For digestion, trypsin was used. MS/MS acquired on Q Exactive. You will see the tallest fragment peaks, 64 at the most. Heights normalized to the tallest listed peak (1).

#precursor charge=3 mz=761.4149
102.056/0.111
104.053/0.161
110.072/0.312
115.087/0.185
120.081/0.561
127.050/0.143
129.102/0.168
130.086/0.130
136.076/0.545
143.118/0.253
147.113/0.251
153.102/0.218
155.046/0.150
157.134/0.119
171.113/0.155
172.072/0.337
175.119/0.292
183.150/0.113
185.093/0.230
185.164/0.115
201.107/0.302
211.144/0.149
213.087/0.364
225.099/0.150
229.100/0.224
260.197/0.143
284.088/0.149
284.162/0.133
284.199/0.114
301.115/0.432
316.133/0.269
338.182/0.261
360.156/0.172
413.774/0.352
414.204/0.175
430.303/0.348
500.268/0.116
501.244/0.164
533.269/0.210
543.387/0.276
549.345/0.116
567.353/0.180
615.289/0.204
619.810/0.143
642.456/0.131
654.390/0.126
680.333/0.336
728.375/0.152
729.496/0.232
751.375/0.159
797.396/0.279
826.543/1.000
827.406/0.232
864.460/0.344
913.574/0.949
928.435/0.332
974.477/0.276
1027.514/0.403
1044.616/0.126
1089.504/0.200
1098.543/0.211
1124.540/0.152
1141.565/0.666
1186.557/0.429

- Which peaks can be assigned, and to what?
  147.113 -> y1 +K | 260.197 -> y2 +I | 430.303 -> y4 +GL | 543.387 -> y5 +L | 642.456 -> y6 +V | 826.543 -> y8 +PS | 413.774 -> y8^2 | 913.574 -> y9 +S | 1044.616 -> y10 +M | 172.072 -> b2 +GN | 301.115 -> b3 +E | 751.375 -> b7 | 864.460 -> b8 +L | 1027.514 -> b9 +Y | 1141.565 -> b10 +N | 619.810 -> b11^2 +P | 129.102 -> y1-H2O | 130.086 -> y1-NH3 | 155.046 -> b2-NH3 | 284.088 -> b3-NH3 | 1124.540 -> b10-NH3 | 143.118 -> internal LG-CO | 171.113 -> internal LG | 185.093 -> internal SP | 201.107 -> internal PM-CO | 225.099 -> internal SH | 229.100 -> internal PM | 284.162 -> internal PSV | 284.199 -> internal LGL | 316.133 -> internal PMS | 338.182 -> internal ISH | 501.244 -> internal SHLY | 567.353 -> internal PSVLGL | 102.056 -> immonium E | 104.053 -> immonium M | 110.072 -> immonium H | 136.076 -> immonium Y

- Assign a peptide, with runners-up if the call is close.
  GNELISHLYNPMSPSVLGLIK
Certainty: 99%

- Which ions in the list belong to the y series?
  y1, y2, y4, y5, y6, y8, y9 and y10.

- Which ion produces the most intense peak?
  The ion at m/z 826.543 is y8, corresponding to the last 8 residues (PSVLGLIK), charge 1+.

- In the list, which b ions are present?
  b2, b3, b7, b8, b9, b10 and b11.